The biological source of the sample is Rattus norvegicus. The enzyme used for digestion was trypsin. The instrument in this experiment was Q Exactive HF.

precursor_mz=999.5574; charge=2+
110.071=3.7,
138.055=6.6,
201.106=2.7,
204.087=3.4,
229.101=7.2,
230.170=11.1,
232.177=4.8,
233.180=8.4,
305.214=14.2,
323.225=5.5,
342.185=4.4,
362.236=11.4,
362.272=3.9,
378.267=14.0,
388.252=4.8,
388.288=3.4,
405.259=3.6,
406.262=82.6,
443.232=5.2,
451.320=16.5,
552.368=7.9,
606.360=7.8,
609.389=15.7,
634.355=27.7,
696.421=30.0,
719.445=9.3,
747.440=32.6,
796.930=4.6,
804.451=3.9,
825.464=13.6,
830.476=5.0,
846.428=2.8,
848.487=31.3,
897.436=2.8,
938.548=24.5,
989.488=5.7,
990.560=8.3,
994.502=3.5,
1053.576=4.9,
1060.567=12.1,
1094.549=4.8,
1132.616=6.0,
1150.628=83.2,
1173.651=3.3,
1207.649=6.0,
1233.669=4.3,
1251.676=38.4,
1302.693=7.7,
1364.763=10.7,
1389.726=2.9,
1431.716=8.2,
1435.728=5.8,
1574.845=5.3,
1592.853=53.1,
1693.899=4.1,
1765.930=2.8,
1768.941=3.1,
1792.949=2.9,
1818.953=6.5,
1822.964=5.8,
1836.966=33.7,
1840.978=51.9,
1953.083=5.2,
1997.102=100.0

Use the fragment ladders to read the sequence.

Precursor neutral mass is 1997.100 Da (m/z 999.5574, charge state 2+).

Series: y; read from: C-terminus; start: water plus a proton (19.018):
y1 451.320: +432.302 = K(+304.21)
y2 552.368: +101.048 = T
y3 609.389: +57.021 = G
y4 696.421: +87.032 = S
y5 825.464: +129.043 = E
y6 938.548: +113.084 = L/I
y7 1053.576: +115.028 = D
y8 1150.628: +97.052 = P
y9 1251.676: +101.048 = T
y10 1364.763: +113.087 = L/I
y12 1592.853: +228.090 = a mass that would fit M + P, or N + N
Final y -> MH+: 405.25 = T with the terminal +304.21

b series, read from the N-terminus, beginning at a proton (1.007):
b1 406.262: +405.255 = T with the terminal +304.21
b3 634.355: +228.093 = a mass that would fit D + L/I, or E + V, or M + P, or N + N
b4 747.440: +113.085 = L/I
b5 848.487: +101.047 = T
b7 1060.567: +212.080 = a mass that would fit D + P
b8 1173.651: +113.084 = L/I
b9 1302.693: +129.042 = E
b10 1389.726: +87.033 = S
From the end of the b ladder to the whole peptide (MH+, less water): 590.37 = an unassigned stretch

From these steps alone: [TMTpro]-T(228.093 Da)LTPDLESGTK[TMTpro]. Mass does not tell L from I, so L stands for either.

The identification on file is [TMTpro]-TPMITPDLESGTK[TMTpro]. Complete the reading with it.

PM weighs 228.093, for the gap of 228.093.
Total: 1997.100 Da calculated, 1997.100 Da from the precursor.

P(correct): 99%
Fragment matches: 201.106 int PM-CO, 229.101 int PM, 305.214 tag ion, 342.185 int PMI, 378.267 a1+, 406.262 b1+, 443.232 int PMIT, 451.320 y1+, 552.368 y2+, 606.360 a3+, 609.389 y3+, 634.355 b3+, 696.421 y4+, 719.445 a4+, 747.440 b4+, 796.930 y12++, 825.464 y5+, 830.476 b5-H2O+, 848.487 b5+, 938.548 y6+, 990.560 precursor-H2O++, 1053.576 y7+, 1060.567 b7+, 1132.616 y8-H2O+, 1150.628 y8+, 1173.651 b8+, 1233.669 y9-H2O+, 1251.676 y9+, 1302.693 b9+, 1364.763 y10+, 1389.726 b10+, 1574.845 y12-H2O+, 1592.853 y12+